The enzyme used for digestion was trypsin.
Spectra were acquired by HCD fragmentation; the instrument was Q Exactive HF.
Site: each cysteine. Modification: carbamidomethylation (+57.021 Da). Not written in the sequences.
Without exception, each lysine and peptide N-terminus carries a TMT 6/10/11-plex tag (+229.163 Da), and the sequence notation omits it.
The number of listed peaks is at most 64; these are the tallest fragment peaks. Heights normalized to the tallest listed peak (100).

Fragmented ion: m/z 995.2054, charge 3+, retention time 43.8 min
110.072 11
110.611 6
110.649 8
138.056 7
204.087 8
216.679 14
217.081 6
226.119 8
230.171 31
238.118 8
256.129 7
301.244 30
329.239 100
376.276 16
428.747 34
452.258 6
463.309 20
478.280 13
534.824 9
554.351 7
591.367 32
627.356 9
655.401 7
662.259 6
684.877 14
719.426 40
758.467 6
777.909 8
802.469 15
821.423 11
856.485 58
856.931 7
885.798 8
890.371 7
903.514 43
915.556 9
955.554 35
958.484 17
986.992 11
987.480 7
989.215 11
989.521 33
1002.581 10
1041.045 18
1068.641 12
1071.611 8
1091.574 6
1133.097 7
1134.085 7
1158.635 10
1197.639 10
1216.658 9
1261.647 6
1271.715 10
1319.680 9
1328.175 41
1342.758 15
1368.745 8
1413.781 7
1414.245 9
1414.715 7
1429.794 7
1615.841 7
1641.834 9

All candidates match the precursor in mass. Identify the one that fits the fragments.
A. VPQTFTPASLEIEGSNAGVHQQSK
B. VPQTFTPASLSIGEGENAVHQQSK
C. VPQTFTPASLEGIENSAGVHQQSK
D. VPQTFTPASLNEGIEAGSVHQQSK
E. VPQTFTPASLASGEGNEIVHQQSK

Option E. Ion types: b and y; matched: 22 for A, 21 for B, 21 for C, 21 for D and 30 for E.

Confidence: 0.99
Matched peaks:
| m/z | ion |
|---|---|
| 110.072 | imm. H |
| 226.119 | int(PQ) |
| 230.171 | tag ion |
| 238.118 | int(PAS-H2O) |
| 256.129 | int(PAS) |
| 301.244 | a1 |
| 329.239 | b1 |
| 376.276 | y1 |
| 428.747 | y5 2+ |
| 463.309 | y2 |
| 478.280 | y6 2+ |
| 534.824 | y7 2+ |
| 554.351 | b3 |
| 591.367 | y3 |
| 655.401 | b4 |
| 684.877 | y10 2+ |
| 719.426 | y4 |
| 777.909 | y12 2+ |
| 802.469 | b5 |
| 821.423 | y13 2+ |
| 856.485 | y5 |
| 885.798 | y23 3+ |
| 903.514 | b6 |
| 955.554 | y6 |
| 989.521 | parent-NH3 3+ |
| 1041.045 | y18 2+ |
| 1068.641 | y7 |
| 1071.611 | b8 |
| 1091.574 | y19 2+ |
| 1133.097 | b20 2+ |
| 1158.635 | b9 |
| 1271.715 | b10 |
| 1319.680 | y23-NH3 2+ |
| 1328.175 | y23 2+ |
| 1342.758 | b11 |
| 1368.745 | y10 |
| 1429.794 | b12 |
| 1615.841 | b14 |
| 1641.834 | y13 |